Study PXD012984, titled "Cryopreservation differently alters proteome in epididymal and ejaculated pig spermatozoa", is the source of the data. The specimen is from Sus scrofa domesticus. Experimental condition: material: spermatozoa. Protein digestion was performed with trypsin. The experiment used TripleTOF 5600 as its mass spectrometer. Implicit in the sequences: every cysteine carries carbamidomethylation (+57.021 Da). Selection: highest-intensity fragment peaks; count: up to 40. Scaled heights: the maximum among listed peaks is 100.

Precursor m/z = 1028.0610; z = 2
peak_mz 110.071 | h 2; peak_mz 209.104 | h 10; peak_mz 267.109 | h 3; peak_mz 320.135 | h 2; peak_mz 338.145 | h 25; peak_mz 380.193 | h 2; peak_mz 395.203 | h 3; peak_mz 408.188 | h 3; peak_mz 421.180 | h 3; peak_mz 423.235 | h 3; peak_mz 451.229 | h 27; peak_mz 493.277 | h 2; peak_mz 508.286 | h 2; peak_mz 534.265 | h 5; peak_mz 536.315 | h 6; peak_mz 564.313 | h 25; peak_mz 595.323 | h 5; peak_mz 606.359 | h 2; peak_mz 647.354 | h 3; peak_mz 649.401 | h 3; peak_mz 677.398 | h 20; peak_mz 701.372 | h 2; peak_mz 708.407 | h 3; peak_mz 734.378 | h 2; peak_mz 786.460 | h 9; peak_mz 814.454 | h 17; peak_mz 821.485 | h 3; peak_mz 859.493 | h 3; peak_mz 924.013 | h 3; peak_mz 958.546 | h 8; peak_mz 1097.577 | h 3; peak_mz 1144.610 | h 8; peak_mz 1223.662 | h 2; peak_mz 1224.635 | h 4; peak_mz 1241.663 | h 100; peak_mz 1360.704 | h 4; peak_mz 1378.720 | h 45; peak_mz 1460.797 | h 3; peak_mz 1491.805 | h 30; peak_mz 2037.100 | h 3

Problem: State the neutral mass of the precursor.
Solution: It is 2054.107 Da, since (m/z − 1.00728) × 2 gives that value.

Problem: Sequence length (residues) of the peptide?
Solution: It has 18 residues.

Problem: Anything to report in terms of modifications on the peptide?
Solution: No, there is none to report.

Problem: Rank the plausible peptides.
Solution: {"AHELILHPGEHIISIYGR": 0.99}

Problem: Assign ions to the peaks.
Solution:
110.071,H immonium
209.104,b2+
267.109,HE internal
320.135,b3-H2O+
338.145,b3+
380.193,HEL internal
395.203,y3+
421.180,HPGE internal
423.235,a4+
451.229,b4+
493.277,HELI internal
508.286,y4+
534.265,PGEHI internal
536.315,a5+
564.313,b5+
595.323,y5+
647.354,PGEHII internal
649.401,a6+
677.398,b6+
708.407,y6+
786.460,a7+
814.454,b7+
821.485,y7+
859.493,y15++
924.013,y16++
958.546,y8+
1097.577,b10+
1144.610,y10+
1223.662,y11-H2O+
1224.635,y11-NH3+
1241.663,y11+
1360.704,y12-H2O+
1378.720,y12+
1460.797,b13+
1491.805,y13+

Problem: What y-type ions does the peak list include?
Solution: y3, y4, y5, y6, y7, y8, y10, y11, y12, y13, y15 and y16.

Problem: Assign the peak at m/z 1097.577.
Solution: For m/z 1097.577, the assignment is b10+: the first 10 residues (AHELILHPGE), charge 1+.

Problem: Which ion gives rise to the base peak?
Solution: At m/z 1241.663 the ion is y11+, which denotes the last 11 residues (PGEHIISIYGR), charge 1+.

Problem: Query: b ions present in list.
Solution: b2, b3, b4, b5, b6, b7, b10 and b13.